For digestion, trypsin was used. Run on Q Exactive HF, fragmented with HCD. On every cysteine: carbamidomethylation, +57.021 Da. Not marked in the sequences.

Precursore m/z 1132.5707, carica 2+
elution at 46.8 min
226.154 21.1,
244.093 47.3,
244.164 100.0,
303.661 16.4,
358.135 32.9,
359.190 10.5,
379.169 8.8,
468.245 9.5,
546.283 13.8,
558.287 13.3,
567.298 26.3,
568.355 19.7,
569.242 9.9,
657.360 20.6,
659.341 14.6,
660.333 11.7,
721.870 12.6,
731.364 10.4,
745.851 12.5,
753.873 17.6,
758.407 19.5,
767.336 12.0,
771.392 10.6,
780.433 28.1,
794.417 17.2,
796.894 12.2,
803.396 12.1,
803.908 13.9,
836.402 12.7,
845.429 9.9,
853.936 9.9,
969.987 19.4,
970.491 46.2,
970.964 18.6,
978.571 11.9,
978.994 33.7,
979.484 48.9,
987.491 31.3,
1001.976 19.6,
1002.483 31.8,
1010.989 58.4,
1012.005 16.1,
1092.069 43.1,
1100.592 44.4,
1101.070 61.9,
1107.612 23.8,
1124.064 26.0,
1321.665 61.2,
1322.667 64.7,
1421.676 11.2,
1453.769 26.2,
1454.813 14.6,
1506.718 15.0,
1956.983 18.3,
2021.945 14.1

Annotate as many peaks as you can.
y_2 +PK = 244.164, y_3 +D = 359.190, y_5 +AQ = 558.287, y_6 +T = 659.341, y_7 +V = 758.407, y_18^2 = 1012.005, b_5 = 568.355, b_7 +PD = 780.433, b_9 +VV = 978.571, b_10 +E = 1107.612, b_13 +M[Oxidation]HD = 1506.718, b_13^2 = 753.873, b_14^2 +V = 803.396, b_15^2 +T = 853.936, b_18^2 +AQD = 1010.989, y_2-H2O = 226.154, b_15-NH3^2 = 845.429, b_18-CH4SO = 1956.983, b_18-H2O^2 = 1001.976, b_18-NH3^2 = 1002.483, prec-NH3^2 = 1124.064

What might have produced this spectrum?
QLVARPDVVEM[Oxidation]HDVTAQDPK 0.99

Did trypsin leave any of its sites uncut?
None present.

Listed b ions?
b5, b7, b9, b10, b13, b14, b15 and b18.